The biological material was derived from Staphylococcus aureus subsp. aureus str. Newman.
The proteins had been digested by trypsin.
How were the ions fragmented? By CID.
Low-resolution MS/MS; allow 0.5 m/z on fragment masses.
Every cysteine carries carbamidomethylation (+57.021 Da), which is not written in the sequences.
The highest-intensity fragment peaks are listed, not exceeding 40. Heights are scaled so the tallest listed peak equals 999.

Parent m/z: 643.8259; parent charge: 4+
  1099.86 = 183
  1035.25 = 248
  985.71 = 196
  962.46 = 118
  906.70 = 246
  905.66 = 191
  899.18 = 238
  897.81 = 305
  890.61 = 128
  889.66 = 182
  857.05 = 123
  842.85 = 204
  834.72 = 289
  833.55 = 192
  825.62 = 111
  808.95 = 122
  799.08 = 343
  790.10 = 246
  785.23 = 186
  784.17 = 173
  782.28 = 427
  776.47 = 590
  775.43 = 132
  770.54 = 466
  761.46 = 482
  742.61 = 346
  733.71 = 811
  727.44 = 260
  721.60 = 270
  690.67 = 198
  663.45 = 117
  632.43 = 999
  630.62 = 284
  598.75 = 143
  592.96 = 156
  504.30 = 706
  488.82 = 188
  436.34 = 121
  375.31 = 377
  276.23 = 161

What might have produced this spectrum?
IDFSSILETFKDSLSQEQEVTR - very high

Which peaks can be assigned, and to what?
276.23 is y_2+, 375.31 is y_3+, 488.82 is y_8++, 504.30 is y_4+, 632.43 is y_5+, 663.45 is b_6+, 742.61 is b_13++, 761.46 is y_6+, 776.47 is b_7+, 782.28 is y_20+++, 784.17 is y_13++, 790.10 is b_14-H2O++, 799.08 is b_14++, 825.62 is y_14-H2O++, 833.55 is b_15-H2O++, 834.72 is y_14++, 842.85 is b_15++, 899.18 is y_15++, 905.66 is b_8+, 906.70 is b_16++, 1035.25 is b_18++, 1099.86 is b_19++

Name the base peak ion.
Ion y_5+ is the peak at m/z 632.43: the last 5 residues (QEVTR), charge 1+.

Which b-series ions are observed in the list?
b6, b7, b8, b13, b14, b15, b16, b18 and b19.